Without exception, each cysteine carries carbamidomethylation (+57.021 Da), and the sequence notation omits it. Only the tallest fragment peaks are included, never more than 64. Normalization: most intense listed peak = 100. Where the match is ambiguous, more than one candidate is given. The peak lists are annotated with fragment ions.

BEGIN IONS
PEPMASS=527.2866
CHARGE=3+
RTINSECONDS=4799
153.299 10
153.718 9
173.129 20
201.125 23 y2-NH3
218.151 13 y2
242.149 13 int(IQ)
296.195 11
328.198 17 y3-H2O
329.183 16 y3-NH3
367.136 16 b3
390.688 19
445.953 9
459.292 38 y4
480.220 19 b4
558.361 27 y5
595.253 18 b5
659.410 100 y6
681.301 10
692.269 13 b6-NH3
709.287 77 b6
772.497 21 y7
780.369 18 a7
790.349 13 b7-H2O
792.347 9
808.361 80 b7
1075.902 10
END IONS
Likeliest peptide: DNHLDNVITVIQAK 99%
Chemical formula: C68H114N20O23 | Matched intensity: 83% | Cleavages seen: 9 of 13 | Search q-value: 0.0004 | Source protein: type I protein arginine methyltransferase (BV898_12548, A0A1W0WDD5) | Position in protein: 166-179 | Species: Hypsibius exemplaris

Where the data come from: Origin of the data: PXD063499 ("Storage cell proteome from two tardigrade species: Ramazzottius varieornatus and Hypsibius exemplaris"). The study covers Ramazzottius varieornatus and Hypsibius exemplaris. Experimental condition: material: storage cells; treatment: starved 48 h. Proteins were digested with trypsin. Instrument: Orbitrap Exploris 480 (fragmentation by HCD).